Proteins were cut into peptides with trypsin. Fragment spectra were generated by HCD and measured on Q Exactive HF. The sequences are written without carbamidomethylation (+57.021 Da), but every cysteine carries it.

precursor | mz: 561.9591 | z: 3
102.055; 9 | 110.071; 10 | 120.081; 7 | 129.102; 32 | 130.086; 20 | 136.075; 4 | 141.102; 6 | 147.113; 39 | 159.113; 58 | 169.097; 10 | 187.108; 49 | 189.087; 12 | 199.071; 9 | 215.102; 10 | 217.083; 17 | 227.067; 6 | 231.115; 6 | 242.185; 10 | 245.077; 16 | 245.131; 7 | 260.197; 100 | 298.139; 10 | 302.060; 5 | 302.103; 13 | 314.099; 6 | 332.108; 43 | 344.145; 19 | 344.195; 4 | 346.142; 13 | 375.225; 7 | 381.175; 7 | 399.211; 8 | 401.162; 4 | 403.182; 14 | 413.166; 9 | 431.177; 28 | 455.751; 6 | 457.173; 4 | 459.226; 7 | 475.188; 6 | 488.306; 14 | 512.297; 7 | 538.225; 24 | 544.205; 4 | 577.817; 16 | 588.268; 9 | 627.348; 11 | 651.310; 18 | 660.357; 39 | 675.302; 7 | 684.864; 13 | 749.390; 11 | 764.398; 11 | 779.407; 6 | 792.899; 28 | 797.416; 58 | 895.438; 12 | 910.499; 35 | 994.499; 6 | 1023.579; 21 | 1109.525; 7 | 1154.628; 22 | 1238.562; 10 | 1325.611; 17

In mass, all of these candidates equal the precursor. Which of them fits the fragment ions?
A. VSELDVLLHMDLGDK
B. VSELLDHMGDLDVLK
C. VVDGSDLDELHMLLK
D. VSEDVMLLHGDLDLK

Result: D, VSEDVMLLHGDLDLK. Counting the matched b and y ions gives 5 for A, 7 for B, 3 for C and 19 for D.

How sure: 0.99
What each peak is: imm E (102.055) | imm H (110.071) | y1-H2O (129.102) | y1-NH3 (130.086) | y1 (147.113) | a2 (159.113) | b2-H2O (169.097) | b2 (187.108) | internal SE-CO (189.087) | internal SE-H2O (199.071) | internal DV (215.102) | internal SE (217.083) | internal ED-H2O (227.067) | internal VM (231.115) | y2-H2O (242.185) | internal ED (245.077) | internal ML (245.131) | y2 (260.197) | b3-H2O (298.139) | internal SED-H2O (314.099) | internal SED (332.108) | internal EDV (344.145) | internal DVM (346.142) | y3 (375.225) | y7^2 (399.211) | a4 (403.182) | b4-H2O (413.166) | b4 (431.177) | y8^2 (455.751) | internal DVML (459.226) | internal EDVM (475.188) | y4 (488.306) | y9^2 (512.297) | y10^2 (577.817) | y11^2 (627.348) | y6 (660.357) | y12^2 (684.864) | y13^2 (749.390) | y7-H2O (779.407) | y14^2 (792.899) | y7 (797.416) | y8 (910.499) | y9 (1023.579) | y10 (1154.628)